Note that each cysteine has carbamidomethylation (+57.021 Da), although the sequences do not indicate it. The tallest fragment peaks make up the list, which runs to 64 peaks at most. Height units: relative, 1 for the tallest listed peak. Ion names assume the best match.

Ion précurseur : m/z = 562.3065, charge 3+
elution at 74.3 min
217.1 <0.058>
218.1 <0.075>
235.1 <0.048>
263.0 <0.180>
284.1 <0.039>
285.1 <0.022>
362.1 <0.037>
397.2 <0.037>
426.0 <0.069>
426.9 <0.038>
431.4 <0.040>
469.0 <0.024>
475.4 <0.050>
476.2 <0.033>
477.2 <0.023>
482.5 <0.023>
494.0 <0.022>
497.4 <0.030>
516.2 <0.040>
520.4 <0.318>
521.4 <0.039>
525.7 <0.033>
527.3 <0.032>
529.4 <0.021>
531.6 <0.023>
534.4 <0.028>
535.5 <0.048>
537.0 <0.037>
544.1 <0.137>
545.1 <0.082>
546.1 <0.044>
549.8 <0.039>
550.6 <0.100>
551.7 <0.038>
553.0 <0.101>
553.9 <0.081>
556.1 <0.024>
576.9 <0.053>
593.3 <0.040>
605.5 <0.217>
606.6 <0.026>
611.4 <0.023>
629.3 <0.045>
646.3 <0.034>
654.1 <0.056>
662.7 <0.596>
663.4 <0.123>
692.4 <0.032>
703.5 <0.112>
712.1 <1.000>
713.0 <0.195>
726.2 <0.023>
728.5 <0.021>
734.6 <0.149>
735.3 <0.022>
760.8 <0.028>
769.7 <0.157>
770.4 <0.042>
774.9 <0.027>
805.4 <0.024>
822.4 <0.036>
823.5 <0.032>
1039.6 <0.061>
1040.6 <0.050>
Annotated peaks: y2 +AK = 218.1 | y5 +FLD = 593.3 | y6 +V = 692.4 | y7 +L = 805.4 | y9 +PH = 1039.6 | y9 2+ = 520.4 | y10 2+ +I = 576.9 | y11 2+ +G = 605.5 | y12 2+ +N = 662.7 | y13 2+ +V = 712.1 | b2 +FD = 263.0 | b3 +V = 362.1 | b6 +NGI = 646.3 | b9 2+ +PHL = 497.4 | b13 2+ = 734.6 | b5-NH3 = 516.2 | a2 = 235.1 | y14 2+ or b14 2+ = 769.7 | y9 iso1 = 1040.6
Call: FDVNGIPHLVFLDAK
Conf.: 99%
Modifications: none | Theoretical neutral mass: 1683.8984 Da | Error: -0.5 ppm | Bonds covered: 9 of 14 | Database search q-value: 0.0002 | Measured neutral mass: 1683.898 Da

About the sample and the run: Proteolysis: trypsin. Precursor fragmentation: CID. Low-resolution MS/MS; allow 0.5 m/z on fragment masses.